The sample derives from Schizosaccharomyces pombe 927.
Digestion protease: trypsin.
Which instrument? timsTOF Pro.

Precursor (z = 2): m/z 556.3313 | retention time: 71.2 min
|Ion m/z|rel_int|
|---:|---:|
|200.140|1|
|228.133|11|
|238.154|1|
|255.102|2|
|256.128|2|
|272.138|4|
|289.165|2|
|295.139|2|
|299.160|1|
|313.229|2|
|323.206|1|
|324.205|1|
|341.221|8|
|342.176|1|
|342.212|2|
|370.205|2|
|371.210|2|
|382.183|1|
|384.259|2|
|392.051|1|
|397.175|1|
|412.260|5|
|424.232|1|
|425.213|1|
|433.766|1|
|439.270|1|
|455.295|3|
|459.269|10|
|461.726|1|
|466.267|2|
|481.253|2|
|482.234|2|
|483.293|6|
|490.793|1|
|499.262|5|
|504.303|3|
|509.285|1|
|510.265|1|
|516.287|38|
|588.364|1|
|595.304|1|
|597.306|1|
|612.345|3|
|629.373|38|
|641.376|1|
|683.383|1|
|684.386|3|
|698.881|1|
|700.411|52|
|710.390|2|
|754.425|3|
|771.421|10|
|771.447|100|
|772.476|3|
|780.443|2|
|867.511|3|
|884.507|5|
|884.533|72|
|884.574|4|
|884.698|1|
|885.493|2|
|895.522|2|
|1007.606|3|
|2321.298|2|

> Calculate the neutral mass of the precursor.
Take the m/z, subtract 1.00728, multiply what remains by 2, and you get 1110.648 Da.

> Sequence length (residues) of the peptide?
Length: 11 residues.

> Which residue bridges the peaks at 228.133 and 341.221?
Gap: 113.088 | Match: leucine or isoleucine (L/I) | Residue mass: 113.084

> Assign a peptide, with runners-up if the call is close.
NIIAALGGINR
Posterior probability: 0.99

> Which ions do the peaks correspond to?
y8 771.45
y9 884.53
y7 700.41
y5 516.29
y6 629.37
b2 228.13
y4 459.27
b3 341.22
b5 483.29
b4 412.26
y5-NH3 499.26
y2-NH3 272.14
y6-NH3 612.35
a5 455.30
y8-NH3 754.43
y9-NH3 867.51
a3 313.23
a4 384.26
y2 289.17
b5-NH3 466.27
a2 200.14
b3-H2O 323.21
y10-NH3²⁺ 490.79
internal GGIN 342.18
y7-NH3 683.38

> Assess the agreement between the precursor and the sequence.
Error in ppm: -2.6 (calculated m/z 556.3327).

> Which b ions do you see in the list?
b2, b3, b4 and b5.

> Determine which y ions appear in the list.
y2, y4, y5, y6, y7, y8 and y9.

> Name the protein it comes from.
Long-chain-fatty-acid--CoA ligase 2 (lcf2, Q9P7D7), residues 269 to 279.